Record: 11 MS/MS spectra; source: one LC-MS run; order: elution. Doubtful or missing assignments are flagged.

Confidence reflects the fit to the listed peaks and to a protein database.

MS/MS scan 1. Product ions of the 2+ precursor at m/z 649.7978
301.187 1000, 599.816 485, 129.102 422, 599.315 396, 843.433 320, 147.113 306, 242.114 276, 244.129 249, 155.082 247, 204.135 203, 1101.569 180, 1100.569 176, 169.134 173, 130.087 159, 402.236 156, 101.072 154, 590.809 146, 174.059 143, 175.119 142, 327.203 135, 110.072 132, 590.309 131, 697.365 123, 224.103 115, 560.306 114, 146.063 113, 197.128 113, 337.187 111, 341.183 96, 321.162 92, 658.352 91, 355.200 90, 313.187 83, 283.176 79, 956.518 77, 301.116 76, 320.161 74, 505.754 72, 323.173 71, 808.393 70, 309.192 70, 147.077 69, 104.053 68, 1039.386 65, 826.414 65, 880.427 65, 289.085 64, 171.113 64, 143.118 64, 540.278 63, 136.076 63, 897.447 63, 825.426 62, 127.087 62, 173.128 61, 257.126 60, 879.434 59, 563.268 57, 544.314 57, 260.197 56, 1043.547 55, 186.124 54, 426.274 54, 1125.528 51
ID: (+42.01)-MDGQQHGDQLK
Estimated probability: 0.99
Mass error: +6.9 ppm; Share of listed intensity explained: 25%
Annotation: 129.102 (y1-H2O), 147.113 (y1), 130.087 (y1-NH3), 101.072 (immonium Q), 174.059 (b1), 110.072 (immonium H), 697.365 (y6), 560.306 (y5), 146.063 (a1), 505.754 (y9²⁺), 808.393 (y7-NH3), 104.053 (immonium M), 1039.386 (b9), 289.085 (b2), 825.426 (y7), 563.268 (y10²⁺), 260.197 (y2), 1125.528 (y10)

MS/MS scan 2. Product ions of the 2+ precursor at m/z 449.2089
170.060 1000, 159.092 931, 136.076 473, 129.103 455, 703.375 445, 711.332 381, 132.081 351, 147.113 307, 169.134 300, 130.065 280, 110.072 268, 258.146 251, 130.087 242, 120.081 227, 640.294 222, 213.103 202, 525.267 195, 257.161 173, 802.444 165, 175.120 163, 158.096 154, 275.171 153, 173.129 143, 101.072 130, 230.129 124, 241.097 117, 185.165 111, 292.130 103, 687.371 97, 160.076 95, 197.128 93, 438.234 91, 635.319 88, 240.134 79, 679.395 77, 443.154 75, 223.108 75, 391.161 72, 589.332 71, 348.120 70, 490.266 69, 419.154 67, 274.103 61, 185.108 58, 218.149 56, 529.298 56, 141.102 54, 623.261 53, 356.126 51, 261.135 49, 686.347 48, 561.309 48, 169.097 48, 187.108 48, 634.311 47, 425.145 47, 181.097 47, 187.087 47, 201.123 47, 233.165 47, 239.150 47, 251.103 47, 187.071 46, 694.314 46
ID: WADSYQK
Estimated probability: 0.99
Mass error: +0.5 ppm; Share of listed intensity explained: 41%
Annotation: 159.092 (immonium W), 136.076 (immonium Y), 129.103 (y1-H2O), 711.332 (y6), 147.113 (y1), 258.146 (y2-NH3), 130.087 (y1-NH3), 640.294 (y5), 525.267 (y4), 257.161 (y2-H2O), 275.171 (y2), 101.072 (immonium Q), 230.129 (a2), 438.234 (y3), 274.103 (internal ADS)

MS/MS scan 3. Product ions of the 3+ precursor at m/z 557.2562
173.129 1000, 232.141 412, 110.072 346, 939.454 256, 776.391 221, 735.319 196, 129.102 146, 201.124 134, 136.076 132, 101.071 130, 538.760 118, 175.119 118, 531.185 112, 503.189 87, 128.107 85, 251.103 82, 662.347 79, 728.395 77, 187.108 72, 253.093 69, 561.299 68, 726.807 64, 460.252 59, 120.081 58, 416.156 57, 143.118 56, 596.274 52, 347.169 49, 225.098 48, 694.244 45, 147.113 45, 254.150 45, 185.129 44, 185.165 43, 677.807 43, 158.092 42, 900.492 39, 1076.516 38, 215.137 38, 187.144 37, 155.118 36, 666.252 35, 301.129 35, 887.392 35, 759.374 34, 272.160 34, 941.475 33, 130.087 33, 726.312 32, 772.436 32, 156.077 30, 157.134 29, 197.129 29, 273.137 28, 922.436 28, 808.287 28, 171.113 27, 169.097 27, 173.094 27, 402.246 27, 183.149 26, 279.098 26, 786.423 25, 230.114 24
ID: TVDYDHYNTTLDGR
Estimated probability: 0.99
Mass error: +5.3 ppm; Share of listed intensity explained: 71%
Annotation: 173.129 (a2), 232.141 (y2), 110.072 (immonium H), 939.454 (y8), 776.391 (y7), 735.319 (y12²⁺), 201.124 (b2), 136.076 (immonium Y), 538.760 (y9²⁺), 175.119 (y1), 531.185 (internal DYDH), 251.103 (internal DY-CO), 662.347 (y6), 253.093 (internal DH), 561.299 (y5), 726.807 (y12-NH3²⁺), 460.252 (y4), 416.156 (internal YDH), 596.274 (y10²⁺), 347.169 (y3), 225.098 (internal DH-CO), 677.807 (y11²⁺), 158.092 (y1-NH3), 1076.516 (y9), 301.129 (internal HY), 726.312 (y12-H2O²⁺), 273.137 (internal HY-CO), 922.436 (y8-NH3), 279.098 (internal DY)

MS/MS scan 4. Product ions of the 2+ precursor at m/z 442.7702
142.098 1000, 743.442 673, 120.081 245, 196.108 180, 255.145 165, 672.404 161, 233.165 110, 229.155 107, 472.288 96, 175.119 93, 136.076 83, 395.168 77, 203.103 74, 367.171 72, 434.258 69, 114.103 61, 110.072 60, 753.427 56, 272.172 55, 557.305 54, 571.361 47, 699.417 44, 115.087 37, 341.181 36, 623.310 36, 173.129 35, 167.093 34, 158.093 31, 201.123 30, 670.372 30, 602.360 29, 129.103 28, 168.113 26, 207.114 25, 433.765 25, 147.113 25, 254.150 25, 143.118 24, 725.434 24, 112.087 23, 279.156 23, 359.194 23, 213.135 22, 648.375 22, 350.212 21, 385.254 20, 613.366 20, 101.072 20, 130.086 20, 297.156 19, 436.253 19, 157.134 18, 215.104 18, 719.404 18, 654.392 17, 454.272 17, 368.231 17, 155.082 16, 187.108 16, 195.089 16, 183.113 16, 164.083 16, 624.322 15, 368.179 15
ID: ITERLPR
Estimated probability: 0.55
Annotation: 255.145 (y2-NH3), 175.119 (y1), 434.258 (precursor-NH3²⁺), 753.427 (y6-H2O), 272.172 (y2), 158.093 (y1-NH3), 433.765 (precursor-H2O²⁺), 112.087 (immonium R-NH3), 385.254 (y3), 613.366 (b5), 368.231 (y3-NH3)

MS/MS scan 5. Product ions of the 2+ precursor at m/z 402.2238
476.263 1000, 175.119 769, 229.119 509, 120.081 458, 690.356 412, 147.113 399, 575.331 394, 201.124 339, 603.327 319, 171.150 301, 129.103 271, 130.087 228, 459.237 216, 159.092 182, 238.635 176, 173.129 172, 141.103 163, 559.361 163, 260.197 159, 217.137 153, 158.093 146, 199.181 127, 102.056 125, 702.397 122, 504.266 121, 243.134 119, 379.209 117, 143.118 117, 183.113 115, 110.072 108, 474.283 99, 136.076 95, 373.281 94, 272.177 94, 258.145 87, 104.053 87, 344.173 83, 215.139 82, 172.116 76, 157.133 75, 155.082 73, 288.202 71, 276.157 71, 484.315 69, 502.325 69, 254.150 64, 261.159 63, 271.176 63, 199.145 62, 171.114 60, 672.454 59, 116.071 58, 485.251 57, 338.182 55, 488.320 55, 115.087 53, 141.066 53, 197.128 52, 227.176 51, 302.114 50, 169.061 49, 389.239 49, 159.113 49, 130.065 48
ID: IDVPGFR
Estimated probability: 0.99
Mass error: -0.9 ppm; Share of listed intensity explained: 46%
Annotation: 476.263 (y4), 175.119 (y1), 229.119 (b2), 120.081 (immonium F), 690.356 (y6), 575.331 (y5), 201.124 (a2), 459.237 (y4-NH3), 238.635 (y4²⁺), 158.093 (y1-NH3), 379.209 (y3), 155.082 (internal PG), 254.150 (internal VPG), 197.128 (internal VP)

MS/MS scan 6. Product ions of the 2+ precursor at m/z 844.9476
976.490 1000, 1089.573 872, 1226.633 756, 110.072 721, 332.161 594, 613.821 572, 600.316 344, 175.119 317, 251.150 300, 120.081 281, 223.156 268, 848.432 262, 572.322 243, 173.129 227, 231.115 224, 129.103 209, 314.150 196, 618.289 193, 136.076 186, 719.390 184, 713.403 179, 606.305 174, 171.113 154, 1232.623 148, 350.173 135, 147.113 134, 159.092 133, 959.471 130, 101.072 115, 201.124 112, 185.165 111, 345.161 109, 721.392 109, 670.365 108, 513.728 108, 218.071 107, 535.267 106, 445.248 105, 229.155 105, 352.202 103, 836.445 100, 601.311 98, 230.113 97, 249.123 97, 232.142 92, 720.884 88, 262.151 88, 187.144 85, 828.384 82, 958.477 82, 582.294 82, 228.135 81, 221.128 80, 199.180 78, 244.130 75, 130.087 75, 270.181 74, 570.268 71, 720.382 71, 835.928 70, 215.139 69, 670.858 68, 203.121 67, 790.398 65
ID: FTTIHIQELAC(+71.04)VSR
Estimated probability: 0.99
Mass error: +5.4 ppm; Share of listed intensity explained: 71%
Annotation: 976.490 (y8), 1089.573 (y9), 1226.633 (y10), 110.072 (immonium H), 332.161 (b3-H2O), 613.821 (y10²⁺), 600.316 (b5), 175.119 (y1), 251.150 (internal IH), 120.081 (immonium F), 223.156 (internal IH-CO), 848.432 (y7), 572.322 (a5), 231.115 (b2-H2O), 719.390 (y6), 713.403 (b6), 606.305 (y5), 350.173 (b3), 959.471 (y8-NH3), 101.072 (immonium Q), 345.161 (internal AC(+71.04)V), 721.392 (y12²⁺ 13C), 670.365 (y11²⁺), 535.267 (y4), 445.248 (b4-H2O), 249.123 (b2), 720.884 (y12²⁺), 262.151 (y2), 187.144 (internal TI-CO), 958.477 (y8-H2O), 221.128 (a2), 215.139 (internal TI)

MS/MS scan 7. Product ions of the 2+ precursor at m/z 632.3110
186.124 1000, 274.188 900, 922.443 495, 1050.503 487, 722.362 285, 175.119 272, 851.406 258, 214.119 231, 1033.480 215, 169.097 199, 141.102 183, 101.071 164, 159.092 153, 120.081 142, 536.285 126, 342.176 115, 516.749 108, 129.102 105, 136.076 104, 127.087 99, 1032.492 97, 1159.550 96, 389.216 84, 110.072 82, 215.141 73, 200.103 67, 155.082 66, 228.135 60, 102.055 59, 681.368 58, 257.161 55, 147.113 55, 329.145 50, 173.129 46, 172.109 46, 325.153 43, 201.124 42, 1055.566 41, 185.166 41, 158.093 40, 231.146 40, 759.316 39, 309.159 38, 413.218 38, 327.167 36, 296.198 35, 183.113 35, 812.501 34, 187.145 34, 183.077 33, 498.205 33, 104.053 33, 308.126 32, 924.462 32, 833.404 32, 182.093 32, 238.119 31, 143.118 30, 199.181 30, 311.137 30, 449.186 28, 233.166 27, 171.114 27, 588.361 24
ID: NVQAEWFDVR
Estimated probability: 0.99
Mass error: +2.4 ppm; Share of listed intensity explained: 74%
Annotation: 186.124 (a2), 274.188 (y2), 922.443 (y7), 1050.503 (y8), 722.362 (y5), 175.119 (y1), 851.406 (y6), 214.119 (b2), 1033.480 (y8-NH3), 101.071 (immonium Q), 159.092 (immonium W), 120.081 (immonium F), 536.285 (y4), 342.176 (b3), 516.749 (y8-H2O²⁺), 1032.492 (y8-H2O), 389.216 (y3), 200.103 (internal QA), 228.135 (internal VQ), 102.055 (immonium E), 257.161 (y2-NH3), 329.145 (internal QAE), 172.109 (internal QA-CO), 325.153 (b3-NH3), 158.093 (y1-NH3), 413.218 (b4), 311.137 (internal QAE-H2O), 449.186 (internal WFD)

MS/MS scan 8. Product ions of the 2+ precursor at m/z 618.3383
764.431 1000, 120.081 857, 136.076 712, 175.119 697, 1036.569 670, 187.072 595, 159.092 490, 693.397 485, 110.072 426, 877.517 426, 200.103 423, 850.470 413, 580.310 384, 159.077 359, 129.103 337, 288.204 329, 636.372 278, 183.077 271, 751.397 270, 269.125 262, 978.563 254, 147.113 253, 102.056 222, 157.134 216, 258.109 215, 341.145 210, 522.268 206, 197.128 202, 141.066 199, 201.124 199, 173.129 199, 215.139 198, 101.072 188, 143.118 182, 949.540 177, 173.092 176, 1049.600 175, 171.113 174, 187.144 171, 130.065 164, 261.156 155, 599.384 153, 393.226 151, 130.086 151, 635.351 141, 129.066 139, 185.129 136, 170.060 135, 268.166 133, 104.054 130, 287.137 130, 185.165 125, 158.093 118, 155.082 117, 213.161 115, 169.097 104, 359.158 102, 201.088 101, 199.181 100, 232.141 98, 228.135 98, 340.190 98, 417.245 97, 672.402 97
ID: GEATLALYELR
Estimated probability: 0.99
Mass error: +5.1 ppm; Share of listed intensity explained: 38%
Annotation: 764.431 (y6), 136.076 (immonium Y), 175.119 (y1), 187.072 (b2), 693.397 (y5), 877.517 (y7), 580.310 (y4), 159.077 (a2), 288.204 (y2), 978.563 (y8), 102.056 (immonium E), 258.109 (b3), 341.145 (b4-H2O), 1049.600 (y9), 158.093 (y1-NH3), 359.158 (b4), 417.245 (y3)

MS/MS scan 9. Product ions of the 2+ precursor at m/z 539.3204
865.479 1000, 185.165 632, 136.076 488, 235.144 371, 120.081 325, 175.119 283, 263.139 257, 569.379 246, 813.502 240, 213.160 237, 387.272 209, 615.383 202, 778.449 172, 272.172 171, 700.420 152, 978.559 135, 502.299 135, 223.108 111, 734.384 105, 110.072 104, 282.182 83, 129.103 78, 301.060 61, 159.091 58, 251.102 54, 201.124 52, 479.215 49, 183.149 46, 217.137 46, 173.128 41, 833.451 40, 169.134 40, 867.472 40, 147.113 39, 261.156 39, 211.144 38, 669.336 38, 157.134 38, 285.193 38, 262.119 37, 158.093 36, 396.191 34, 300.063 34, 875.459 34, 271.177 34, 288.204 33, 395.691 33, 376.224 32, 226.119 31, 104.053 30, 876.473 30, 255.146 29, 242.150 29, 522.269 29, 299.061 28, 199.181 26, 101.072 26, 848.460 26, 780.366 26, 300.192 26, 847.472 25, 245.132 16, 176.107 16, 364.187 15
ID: VLSYLDVLR
Estimated probability: 0.99
Mass error: +3.0 ppm; Share of listed intensity explained: 57%
Annotation: 865.479 (y7), 185.165 (a2), 136.076 (immonium Y), 175.119 (y1), 213.160 (b2), 387.272 (y3), 615.383 (y5), 778.449 (y6), 978.559 (y8), 502.299 (y4), 223.108 (internal SY-CO), 282.182 (b3-H2O), 251.102 (internal SY), 201.124 (internal LS), 479.215 (internal SYLD), 173.128 (internal LS-CO), 158.093 (y1-NH3), 271.177 (y2-NH3), 288.204 (y2), 848.460 (y7-NH3), 300.192 (b3), 847.472 (y7-H2O), 364.187 (internal LSY)

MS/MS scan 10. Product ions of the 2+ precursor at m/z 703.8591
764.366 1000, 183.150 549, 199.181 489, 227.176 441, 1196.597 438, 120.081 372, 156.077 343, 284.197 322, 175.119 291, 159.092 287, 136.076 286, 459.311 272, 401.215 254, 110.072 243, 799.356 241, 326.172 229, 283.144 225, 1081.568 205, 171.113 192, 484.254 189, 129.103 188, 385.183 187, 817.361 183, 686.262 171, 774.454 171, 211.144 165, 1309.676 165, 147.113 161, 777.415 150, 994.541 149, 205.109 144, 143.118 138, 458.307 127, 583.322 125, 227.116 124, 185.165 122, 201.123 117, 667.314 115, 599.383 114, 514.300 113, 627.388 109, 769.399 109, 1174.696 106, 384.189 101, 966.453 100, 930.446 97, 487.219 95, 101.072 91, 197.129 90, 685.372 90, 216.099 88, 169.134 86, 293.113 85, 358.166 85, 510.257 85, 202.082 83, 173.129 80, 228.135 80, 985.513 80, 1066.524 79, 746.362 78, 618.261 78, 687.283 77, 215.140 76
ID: GLILMDPPYEMK
Estimated probability: 0.90
Mass error: +3.6 ppm; Share of listed intensity explained: 21%
Annotation: 764.366 (y6), 284.197 (b3), 136.076 (immonium Y), 171.113 (b2), 129.103 (y1-H2O), 147.113 (y1), 143.118 (a2), 667.314 (y5), 746.362 (y6-H2O)

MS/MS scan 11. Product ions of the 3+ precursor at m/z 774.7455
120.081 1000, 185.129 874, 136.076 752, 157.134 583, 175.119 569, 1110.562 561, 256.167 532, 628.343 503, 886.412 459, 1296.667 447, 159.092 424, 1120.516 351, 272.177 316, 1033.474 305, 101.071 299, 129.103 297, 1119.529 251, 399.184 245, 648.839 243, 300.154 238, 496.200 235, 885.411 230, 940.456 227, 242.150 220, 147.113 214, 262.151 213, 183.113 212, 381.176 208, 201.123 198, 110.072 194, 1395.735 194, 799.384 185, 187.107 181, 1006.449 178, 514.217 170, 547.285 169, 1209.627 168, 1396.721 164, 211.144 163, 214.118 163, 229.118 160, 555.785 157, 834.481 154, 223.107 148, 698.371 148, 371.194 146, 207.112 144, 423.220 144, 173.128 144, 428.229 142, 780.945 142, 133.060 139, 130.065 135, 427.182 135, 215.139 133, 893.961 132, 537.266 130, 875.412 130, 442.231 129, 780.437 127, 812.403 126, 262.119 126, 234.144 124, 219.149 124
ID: LAAIDAWSVVSVGLQQHAETAR
Estimated probability: 0.90
Mass error: +0.8 ppm; Share of listed intensity explained: 38%
Annotation: 185.129 (b2), 157.134 (a2), 175.119 (y1), 1110.562 (y10), 256.167 (b3), 1296.667 (y12), 159.092 (immonium W), 101.071 (immonium Q), 648.839 (y12²⁺), 300.154 (internal AID), 940.456 (y8), 110.072 (immonium H), 1395.735 (y13), 547.285 (y5), 1209.627 (y11), 555.785 (y10²⁺), 698.371 (y13²⁺), 371.194 (internal AAID), 812.403 (y7)

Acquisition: Digestion was done with trypsin. Measured on Q Exactive.